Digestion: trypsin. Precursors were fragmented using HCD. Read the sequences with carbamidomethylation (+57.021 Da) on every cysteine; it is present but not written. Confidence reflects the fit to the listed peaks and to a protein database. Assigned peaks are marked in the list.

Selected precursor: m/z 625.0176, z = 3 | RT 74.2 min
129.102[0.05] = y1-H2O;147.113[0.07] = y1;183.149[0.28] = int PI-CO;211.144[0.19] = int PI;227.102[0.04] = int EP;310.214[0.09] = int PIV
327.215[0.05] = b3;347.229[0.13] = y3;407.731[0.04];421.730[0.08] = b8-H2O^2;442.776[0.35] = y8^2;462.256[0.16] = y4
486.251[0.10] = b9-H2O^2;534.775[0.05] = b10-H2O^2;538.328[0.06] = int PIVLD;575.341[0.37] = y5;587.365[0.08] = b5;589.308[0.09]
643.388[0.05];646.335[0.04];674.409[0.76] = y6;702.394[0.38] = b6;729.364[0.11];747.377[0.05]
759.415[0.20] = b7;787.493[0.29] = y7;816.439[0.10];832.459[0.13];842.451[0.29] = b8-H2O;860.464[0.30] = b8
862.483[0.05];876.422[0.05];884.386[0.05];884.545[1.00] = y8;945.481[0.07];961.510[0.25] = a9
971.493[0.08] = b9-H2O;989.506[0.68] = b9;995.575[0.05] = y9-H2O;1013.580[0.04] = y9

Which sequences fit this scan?
IGRLFDGTEPIVLDSLK
Reliability: very high, 99%

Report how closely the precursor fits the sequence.
Theory gives m/z 625.0192; the error is then -2.5 ppm.

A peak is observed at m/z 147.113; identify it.
The signal at m/z 147.113 is annotated y1: the last residue (K), charge 1+.